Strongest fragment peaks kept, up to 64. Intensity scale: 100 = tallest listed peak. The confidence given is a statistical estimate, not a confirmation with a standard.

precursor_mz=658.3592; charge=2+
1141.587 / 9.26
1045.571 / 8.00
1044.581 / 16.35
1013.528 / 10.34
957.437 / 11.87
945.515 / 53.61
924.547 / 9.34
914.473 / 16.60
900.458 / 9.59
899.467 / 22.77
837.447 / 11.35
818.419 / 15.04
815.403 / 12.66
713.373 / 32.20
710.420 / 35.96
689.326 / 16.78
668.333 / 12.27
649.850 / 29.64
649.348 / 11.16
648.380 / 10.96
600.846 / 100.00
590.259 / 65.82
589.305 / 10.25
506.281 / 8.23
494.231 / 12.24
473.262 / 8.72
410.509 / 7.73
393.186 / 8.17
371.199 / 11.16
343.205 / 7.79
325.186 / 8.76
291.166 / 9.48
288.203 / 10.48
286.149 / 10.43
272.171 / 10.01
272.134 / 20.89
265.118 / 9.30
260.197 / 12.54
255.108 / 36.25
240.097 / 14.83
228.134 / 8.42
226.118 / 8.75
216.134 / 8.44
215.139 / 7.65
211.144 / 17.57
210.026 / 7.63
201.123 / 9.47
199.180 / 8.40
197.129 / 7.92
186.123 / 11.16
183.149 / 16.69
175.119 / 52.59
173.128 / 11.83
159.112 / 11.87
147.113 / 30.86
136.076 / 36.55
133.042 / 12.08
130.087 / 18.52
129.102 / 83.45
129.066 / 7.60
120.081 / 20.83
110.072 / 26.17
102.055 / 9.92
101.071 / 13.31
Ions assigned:
- 101.07: Imm-Q
- 102.06: Imm-E
- 120.08: Imm-F
- 175.12: y(1)
- 255.11: b(2)-17
- 272.13: b(2)
- 286.15: y(2)-17
- 343.21: a(3)
- 371.20: b(3)
- 473.26: y(8)^2+
- 600.85: y(10)^2+
- 648.38: y(5)
- 649.35: prec-18^2+
- 649.85: prec-17^2+
- 668.33: b(6)
- 815.40: b(7)
- 914.47: b(8)
- 945.52: y(8)
- 1013.53: b(9)
- 1044.58: y(9)
- 1141.59: b(10)
Best hit: DRVPAEFVVQR
Match confidence: 99%
Elemental formula: C58H94N18O17
Calculated monoisotopic mass: 1314.7044 Da
Precursor mass error: -0.4 ppm
Share of listed intensity explained: 40%
Cleavages seen: 8 of 10
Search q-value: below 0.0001
From protein: Mannosyl-oligosaccharide glucosidase (DPMN_165319, A0A9D4EWX5)

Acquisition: The sample material stems from Dreissena rostriformis bugensis. Recorded for this sample: material: digestive gland. The proteins were cleaved with trypsin. MS/MS acquired on Q Exactive HF-X.